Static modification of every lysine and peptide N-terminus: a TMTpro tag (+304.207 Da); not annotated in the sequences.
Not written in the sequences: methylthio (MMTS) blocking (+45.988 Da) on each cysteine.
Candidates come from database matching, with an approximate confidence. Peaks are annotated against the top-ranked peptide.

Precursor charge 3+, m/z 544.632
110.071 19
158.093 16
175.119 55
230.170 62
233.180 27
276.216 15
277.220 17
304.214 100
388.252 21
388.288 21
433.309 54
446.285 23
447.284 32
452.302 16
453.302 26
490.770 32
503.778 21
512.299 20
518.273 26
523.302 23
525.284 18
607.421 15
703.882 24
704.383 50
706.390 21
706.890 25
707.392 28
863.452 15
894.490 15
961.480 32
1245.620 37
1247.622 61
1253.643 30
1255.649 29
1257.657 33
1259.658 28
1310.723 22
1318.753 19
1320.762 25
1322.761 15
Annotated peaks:
175.119 → y1 +R
607.421 → y2 +K
304.214 → y2^2
490.770 → y5^2 +EED
158.093 → y1-NH3
961.480 → b6-CH4SO
523.302 → prec-CH4SO^3
Sequence: M(+15.99)VTEEDKR (confidence 30%)
Neutral mass: 1630.874 Da

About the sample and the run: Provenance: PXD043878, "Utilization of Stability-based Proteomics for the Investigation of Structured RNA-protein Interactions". Organism: Homo sapiens. The sample: strain: LNCaP; material: nuclear lysate. Peptides were generated by digestion with trypsin. MS instrument: Orbitrap Exploris 480 | fragmentation: HCD.